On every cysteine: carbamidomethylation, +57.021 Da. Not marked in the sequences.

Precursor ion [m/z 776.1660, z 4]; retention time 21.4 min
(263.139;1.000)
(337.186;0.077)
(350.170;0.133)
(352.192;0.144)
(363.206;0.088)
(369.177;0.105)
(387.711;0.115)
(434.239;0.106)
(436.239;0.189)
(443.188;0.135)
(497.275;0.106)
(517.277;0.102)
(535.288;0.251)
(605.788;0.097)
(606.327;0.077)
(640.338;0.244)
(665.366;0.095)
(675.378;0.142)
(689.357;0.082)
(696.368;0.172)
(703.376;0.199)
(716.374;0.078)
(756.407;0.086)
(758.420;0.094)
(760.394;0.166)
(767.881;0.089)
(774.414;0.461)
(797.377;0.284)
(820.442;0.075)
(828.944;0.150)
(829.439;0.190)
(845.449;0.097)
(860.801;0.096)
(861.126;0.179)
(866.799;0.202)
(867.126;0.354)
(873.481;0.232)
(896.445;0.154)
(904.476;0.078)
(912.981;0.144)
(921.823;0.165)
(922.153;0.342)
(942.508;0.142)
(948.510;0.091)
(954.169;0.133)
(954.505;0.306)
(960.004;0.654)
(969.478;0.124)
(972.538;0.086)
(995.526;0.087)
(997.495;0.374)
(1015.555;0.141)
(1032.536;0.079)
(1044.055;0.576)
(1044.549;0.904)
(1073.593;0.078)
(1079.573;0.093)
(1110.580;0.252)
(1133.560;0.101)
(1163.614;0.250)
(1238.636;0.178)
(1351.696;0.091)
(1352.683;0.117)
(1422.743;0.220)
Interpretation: VAAPPPAATPAAPAPAAEKPVEKPGHQVTSPF
How sure: 0.90
Chemical formula: C142H221N37O41
Calculated mass: 3100.6346 Da
Error: +0.1 ppm
Share of listed intensity explained: 53%
Bonds covered: 13 of 31
Taxon: Myxococcus xanthus
Measured neutral mass: 3100.635 Da
Fragment ions: y2 263.139 | internal AAPP 337.186 | y3 350.170 | internal PAAE 369.177 | internal PPPAA 434.239 | internal PAAEK 497.275 | internal PPPAAT 535.288 | y18^3 640.338 | b8 675.378 | y20^3 696.368 | b9-18 758.420 | b10 873.481 | y28^3 921.823 | y28^3 M+1 922.153 | y29^3 954.169 | y29^3 M+1 954.505 | y18^2 960.004 | y9 969.478 | y19^2 995.526 | b12 1015.555 | y20^2 1044.055 | y20^2 M+1 1044.549 | y21^2 1079.573 | y23^2 1163.614 | y13 1422.743

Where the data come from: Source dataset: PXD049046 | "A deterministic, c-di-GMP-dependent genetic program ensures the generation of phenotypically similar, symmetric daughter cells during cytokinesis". The sample is from Myxococcus xanthus. Enzyme: trypsin. Note that the data were acquired on Orbitrap Exploris 480 with HCD fragmentation.